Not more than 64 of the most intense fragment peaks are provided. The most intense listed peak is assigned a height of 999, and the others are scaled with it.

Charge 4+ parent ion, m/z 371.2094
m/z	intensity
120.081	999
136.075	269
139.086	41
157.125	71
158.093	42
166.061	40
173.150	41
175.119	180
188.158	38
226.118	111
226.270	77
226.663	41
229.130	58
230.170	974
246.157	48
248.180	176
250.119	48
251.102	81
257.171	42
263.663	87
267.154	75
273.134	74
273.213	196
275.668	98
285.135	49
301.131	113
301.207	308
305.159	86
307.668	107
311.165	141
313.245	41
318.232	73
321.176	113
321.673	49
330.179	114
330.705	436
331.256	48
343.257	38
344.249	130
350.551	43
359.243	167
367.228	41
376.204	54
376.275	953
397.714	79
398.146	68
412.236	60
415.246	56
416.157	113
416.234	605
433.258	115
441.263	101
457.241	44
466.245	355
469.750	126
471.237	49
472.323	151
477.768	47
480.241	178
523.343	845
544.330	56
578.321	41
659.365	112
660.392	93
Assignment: ADK(tmt)DYHFK(tmt)
Estimated confidence: firm, 98%
Modified residues: a TMT 6/10/11-plex tag on K3 and a TMT 6/10/11-plex tag on K8; Elemental formula: C63[13C]8H106N14[15N]2O18; Theoretical neutral mass: 1480.8080 Da; Error: +0.3 ppm; Intensity explained: 57%; Cleavages seen: 5 of 7; From protein: Nucleophosmin (NPM1, P06748); Position in protein: 25-32; Organism: Homo sapiens
Ions assigned:
120.081	999	imm F
136.075	269	imm Y
139.086	41	unassigned
157.125	71	unassigned
158.093	42	unassigned
166.061	40	unassigned
173.150	41	unassigned
175.119	180	unassigned
188.158	38	unassigned
226.118	111	unassigned
226.270	77	unassigned
226.663	41	unassigned
229.130	58	unassigned
230.170	974	intact tag
246.157	48	unassigned
248.180	176	unassigned
250.119	48	unassigned
251.102	81	unassigned
257.171	42	unassigned
263.663	87	b3-H2O(2+)
267.154	75	unassigned
273.134	74	int. YH-CO
273.213	196	unassigned
275.668	98	unassigned
285.135	49	int. HF
301.131	113	int. YH
301.207	308	unassigned
305.159	86	unassigned
307.668	107	unassigned
311.165	141	unassigned
313.245	41	unassigned
318.232	73	unassigned
321.176	113	b4-H2O(2+)
321.673	49	b4-NH3(2+)
330.179	114	b4(2+)
330.705	436	y3(2+)
331.256	48	unassigned
343.257	38	unassigned
344.249	130	unassigned
350.551	43	unassigned
359.243	167	y1-NH3
367.228	41	unassigned
376.204	54	unassigned
376.275	953	y1
397.714	79	unassigned
398.146	68	unassigned
412.236	60	y4(2+)
415.246	56	unassigned
416.157	113	int. DYH
416.234	605	unassigned
433.258	115	unassigned
441.263	101	unassigned
457.241	44	unassigned
466.245	355	unassigned
469.750	126	y5(2+)
471.237	49	b6-H2O(2+)
472.323	151	unassigned
477.768	47	unassigned
480.241	178	b6(2+)
523.343	845	y2
544.330	56	b3
578.321	41	unassigned
659.365	112	unassigned
660.392	93	unassigned

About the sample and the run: Organism: Homo sapiens. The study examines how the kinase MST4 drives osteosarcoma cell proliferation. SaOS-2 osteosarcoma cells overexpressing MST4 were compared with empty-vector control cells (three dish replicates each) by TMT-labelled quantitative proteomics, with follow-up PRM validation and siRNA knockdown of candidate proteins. Conditions of this sample: strain: SaOS-2; material: osteosarcoma cells; tmt mix: MST4 overexpression and empty vector control, three replicates each. Cleavage enzyme: trypsin. Fragmentation by HCD; spectra measured on Orbitrap Fusion.